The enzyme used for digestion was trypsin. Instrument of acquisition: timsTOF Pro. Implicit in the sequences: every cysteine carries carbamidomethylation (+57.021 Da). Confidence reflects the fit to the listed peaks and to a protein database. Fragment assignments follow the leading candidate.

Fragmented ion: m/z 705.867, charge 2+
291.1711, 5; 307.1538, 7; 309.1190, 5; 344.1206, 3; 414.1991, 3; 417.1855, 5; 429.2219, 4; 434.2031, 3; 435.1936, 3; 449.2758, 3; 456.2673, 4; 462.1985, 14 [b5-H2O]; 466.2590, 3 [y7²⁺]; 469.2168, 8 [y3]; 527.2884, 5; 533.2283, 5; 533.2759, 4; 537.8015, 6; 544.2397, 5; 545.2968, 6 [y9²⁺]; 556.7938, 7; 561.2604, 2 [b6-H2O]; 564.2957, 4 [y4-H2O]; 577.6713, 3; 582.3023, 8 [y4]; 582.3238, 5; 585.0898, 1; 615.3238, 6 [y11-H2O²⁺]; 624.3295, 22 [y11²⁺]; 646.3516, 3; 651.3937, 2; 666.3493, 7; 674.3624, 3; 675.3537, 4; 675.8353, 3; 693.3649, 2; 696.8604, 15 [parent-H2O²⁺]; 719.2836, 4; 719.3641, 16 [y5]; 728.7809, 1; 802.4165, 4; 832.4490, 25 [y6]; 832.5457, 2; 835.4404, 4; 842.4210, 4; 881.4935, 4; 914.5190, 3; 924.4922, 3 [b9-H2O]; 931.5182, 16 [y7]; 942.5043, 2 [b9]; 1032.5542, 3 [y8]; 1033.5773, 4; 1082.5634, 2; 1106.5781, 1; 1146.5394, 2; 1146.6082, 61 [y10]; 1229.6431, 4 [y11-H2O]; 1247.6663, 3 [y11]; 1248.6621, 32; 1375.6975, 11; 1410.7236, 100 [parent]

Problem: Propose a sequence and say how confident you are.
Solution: YTGGTVLHLYMR
Confidence: secure, 99%